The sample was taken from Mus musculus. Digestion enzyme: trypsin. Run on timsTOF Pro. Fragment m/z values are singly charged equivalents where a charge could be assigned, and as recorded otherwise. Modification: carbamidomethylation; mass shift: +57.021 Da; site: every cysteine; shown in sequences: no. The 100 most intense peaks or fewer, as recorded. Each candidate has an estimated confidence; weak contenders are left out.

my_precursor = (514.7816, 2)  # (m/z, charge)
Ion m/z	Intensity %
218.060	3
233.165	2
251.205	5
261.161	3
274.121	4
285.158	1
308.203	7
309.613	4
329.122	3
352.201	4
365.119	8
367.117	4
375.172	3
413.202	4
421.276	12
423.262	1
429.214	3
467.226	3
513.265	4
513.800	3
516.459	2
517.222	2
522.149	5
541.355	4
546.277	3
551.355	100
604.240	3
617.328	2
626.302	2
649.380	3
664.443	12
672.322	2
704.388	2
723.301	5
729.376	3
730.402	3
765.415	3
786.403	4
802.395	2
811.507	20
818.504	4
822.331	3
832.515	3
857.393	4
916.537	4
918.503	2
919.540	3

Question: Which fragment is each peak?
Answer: b_2 (218.06) | internal FL-CO (233.17) | internal FL (261.16) | y_5 (551.36) | y_6 (664.44) | b_6 (672.32) | y_7 (811.51)

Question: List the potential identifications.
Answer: GCFLPPLPK (prob. 0.90)

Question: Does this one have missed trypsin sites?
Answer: Missed cleavages: none.

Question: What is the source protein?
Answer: Phosphatidylethanolamine-binding protein 4 (Pebp4, Q9D9G2), residues 51 to 59.

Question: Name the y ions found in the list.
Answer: y5, y6 and y7.